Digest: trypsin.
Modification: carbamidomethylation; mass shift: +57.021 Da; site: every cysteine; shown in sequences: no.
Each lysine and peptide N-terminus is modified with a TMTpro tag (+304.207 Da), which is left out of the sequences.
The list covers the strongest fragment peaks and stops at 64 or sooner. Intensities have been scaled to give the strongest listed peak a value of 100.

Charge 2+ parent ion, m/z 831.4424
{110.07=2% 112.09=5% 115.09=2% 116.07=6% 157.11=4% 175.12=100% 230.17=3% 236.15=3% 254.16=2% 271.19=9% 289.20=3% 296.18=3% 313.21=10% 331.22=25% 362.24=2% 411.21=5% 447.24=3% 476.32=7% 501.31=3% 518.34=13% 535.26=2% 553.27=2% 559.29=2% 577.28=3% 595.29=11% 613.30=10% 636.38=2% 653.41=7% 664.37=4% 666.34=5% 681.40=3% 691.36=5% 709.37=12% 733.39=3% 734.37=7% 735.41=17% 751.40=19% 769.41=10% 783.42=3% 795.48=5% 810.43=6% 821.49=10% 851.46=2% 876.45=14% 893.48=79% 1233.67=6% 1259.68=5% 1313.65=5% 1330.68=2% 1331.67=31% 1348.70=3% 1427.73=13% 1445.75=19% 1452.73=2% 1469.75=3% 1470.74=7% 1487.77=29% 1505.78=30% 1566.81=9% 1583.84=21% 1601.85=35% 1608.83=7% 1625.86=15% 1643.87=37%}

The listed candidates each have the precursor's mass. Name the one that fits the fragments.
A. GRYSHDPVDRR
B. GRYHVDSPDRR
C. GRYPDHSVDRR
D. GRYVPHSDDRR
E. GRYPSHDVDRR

Candidate C. Matched b and y ions: 9 for A, 8 for B, 12 for C, 8 for D and 9 for E.

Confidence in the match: high, 99%
Matched peaks: imm(H) 110.07, imm(R-NH3) 112.09, y1-H2O 157.11, y1 175.12, y2-H2O 313.21, y2 331.22, b1 362.24, b5²⁺ 447.24, b2-NH3 501.31, b2 518.34, b7²⁺ 559.29, a3 653.41, b3-NH3 664.37, b9²⁺ 666.34, b3 681.40, y6-H2O 751.40, y6 769.41, b5-NH3 876.45, b5 893.48, b9-H2O 1313.65, b9 1331.67, b10-H2O 1469.75, b10-NH3 1470.74, b10 1487.77